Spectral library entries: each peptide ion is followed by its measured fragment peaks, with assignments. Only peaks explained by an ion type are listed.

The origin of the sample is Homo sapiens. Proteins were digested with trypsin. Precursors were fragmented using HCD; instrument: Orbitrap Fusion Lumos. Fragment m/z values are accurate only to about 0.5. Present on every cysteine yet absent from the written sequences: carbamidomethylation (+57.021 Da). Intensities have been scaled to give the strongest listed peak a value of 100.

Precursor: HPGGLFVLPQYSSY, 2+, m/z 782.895
136.0 33 imm(Y)
182.0 21 y1
235.1 19 b2
269.0 26 y2
275.0 14 b3-NH3
690.2 11 b7-H2O
708.3 33 b7
709.2 15 b7 M+1
726.2 10 y6-H2O
744.2 40 y6
745.2 21 y6 M+1
803.3 16 b8-H2O
804.3 10 b8-H2O M+1
821.4 100 b8
822.3 43 b8 M+1
1046.4 30 b10
1047.3 17 b10 M+1
1209.4 11 b11
Probability: 99%

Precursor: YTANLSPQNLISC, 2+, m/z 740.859
179.0 47 y1
237.1 5 a2
247.0 5 b2-H2O
265.1 5 b2
266.0 100 y2
379.2 8 y3
450.1 5 b4
546.2 5 b5-NH3
563.2 11 b5
632.2 8 b6-H2O
650.3 7 b6
831.3 13 y7
832.3 5 y7 M+1
989.3 9 b9
990.3 5 b9 M+1
1085.4 5 b10-NH3
1102.3 10 b10
1103.3 5 b10 M+1
Probability: 99%